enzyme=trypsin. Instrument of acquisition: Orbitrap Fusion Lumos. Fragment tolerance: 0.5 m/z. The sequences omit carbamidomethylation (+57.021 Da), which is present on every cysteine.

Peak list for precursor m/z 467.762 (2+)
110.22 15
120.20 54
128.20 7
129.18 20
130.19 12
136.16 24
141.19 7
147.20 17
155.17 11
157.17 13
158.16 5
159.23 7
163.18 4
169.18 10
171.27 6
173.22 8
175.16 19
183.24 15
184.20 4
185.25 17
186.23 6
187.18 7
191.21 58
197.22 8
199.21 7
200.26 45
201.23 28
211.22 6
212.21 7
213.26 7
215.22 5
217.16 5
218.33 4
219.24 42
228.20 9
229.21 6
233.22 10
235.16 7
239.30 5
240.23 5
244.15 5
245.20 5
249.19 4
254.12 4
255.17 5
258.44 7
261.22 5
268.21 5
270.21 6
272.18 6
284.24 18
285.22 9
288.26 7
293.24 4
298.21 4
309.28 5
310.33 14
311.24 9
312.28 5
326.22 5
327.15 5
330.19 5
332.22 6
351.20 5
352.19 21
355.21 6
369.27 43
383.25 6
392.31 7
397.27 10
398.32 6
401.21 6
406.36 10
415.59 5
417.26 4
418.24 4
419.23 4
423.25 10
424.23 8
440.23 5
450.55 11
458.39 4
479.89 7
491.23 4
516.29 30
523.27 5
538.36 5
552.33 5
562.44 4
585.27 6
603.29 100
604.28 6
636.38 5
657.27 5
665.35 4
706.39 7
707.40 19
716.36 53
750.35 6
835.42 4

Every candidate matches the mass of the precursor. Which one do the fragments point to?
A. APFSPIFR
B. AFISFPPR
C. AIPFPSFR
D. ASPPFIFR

AFISFPPR, candidate B. Match counts for b and y ions: 4 for A, 10 for B, 5 for C and 2 for D.

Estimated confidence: 99%
Marked peaks:
- 120.20: F immonium
- 157.17: y1-H2O
- 175.16: y1
- 191.21: a2
- 219.24: b2
- 255.17: y2-NH3
- 272.18: y2
- 332.22: b3
- 351.20: y3-H2O
- 352.19: y3-NH3
- 369.27: y3
- 401.21: b4-H2O
- 419.23: b4
- 423.25: y7-H2O²⁺
- 516.29: y4
- 603.29: y5
- 604.28: y5+i
- 716.36: y6